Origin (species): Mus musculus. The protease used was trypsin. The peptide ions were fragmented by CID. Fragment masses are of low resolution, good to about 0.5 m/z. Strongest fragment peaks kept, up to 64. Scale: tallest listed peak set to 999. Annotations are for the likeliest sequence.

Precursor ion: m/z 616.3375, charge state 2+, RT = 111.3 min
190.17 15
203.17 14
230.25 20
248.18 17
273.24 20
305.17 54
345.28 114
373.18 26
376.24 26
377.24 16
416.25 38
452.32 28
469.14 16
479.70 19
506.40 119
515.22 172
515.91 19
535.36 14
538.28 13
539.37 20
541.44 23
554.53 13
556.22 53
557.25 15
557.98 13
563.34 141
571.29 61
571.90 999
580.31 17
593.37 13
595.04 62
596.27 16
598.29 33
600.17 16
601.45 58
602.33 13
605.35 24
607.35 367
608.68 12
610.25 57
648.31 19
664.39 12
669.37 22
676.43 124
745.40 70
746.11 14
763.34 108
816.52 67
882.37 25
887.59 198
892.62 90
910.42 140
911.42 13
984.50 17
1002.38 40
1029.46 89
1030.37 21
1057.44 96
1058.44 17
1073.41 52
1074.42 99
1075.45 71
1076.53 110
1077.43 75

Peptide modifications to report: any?
Yes, record a TMT 6/10/11-plex tag on the N-terminus.

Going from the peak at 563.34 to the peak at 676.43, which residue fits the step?
Gap of 113.09 observed, consistent with residue mass 113.08 for leucine or isoleucine (L/I).

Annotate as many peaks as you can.
556.22 is y4, 669.37 is y5 +L, 816.52 is y6 +F, 887.59 is y7 +A, 345.28 is b1 +[+229.1629]-D, 416.25 is b2 +A, 563.34 is b3 +F, 676.43 is b4 +L, 763.34 is b5 +S, 910.42 is b6 +F, 1057.44 is b7 +F, 305.17 is y2-17, 452.32 is y3-17, 745.40 is b5-18, 892.62 is b6-18, 607.35 is precursor-18^2+, 557.25 is y4 M+1, 911.42 is b6 M+1, 1058.44 is b7 M+1

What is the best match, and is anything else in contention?
[+229.1629]-DAFLSFFR, probability 99%

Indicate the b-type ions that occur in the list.
b1, b2, b3, b4, b5, b6 and b7.